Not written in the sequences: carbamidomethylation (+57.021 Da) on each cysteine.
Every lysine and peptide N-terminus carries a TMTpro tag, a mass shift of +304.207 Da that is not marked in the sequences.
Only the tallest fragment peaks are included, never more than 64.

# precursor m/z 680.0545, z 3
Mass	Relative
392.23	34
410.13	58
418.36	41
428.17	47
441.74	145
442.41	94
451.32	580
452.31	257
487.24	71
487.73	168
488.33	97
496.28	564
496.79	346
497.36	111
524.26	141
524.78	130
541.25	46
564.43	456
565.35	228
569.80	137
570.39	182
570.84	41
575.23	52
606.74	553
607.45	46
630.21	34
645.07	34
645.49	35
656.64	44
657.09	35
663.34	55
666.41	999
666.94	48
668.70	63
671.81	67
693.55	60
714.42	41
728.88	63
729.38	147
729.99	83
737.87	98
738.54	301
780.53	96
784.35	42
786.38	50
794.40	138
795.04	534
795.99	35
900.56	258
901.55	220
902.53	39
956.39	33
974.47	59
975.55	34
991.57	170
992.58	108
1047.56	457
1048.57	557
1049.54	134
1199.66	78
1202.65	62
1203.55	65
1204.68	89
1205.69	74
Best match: FYVSVFPNSEIK
How sure: 99%
Molecular formula: C85[13C]14H150N16[15N]4O25 | Calculated mass: 2037.1432 Da | Precursor mass error: -0.8 ppm | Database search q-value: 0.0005 | Protein: 3-demethylubiquinone-9 3-methyltransferase (KY5_0286, A0A291Q1D8) | Taxon: Streptomyces formicae | Precursor neutral mass: 2037.142 Da | Order not shown by the fragments: F1-V3, S4-V5, P7-N8
Assigned peaks: y1 451.32; y6^2 496.28; b6^2 524.26; y2 564.43; y2+i 565.35; y7^2 569.80; y3 693.55; b3 714.42; b10-H2O^2 728.88; b10^2 737.87; y4 780.53; b11^2 or y11^2 794.40; b5 900.56; y6 991.57; y6+i 992.58; b6 1047.56

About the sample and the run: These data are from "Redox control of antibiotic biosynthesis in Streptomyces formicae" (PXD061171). Biological source: Streptomyces formicae. Sample conditions: material: whole-cell biomass; medium: SFM agar; time: 5 days growth. The digesting enzyme was trypsin. Data were collected with CID fragmentation on Orbitrap Eclipse. Low-resolution MS/MS; allow 0.5 m/z on fragment masses.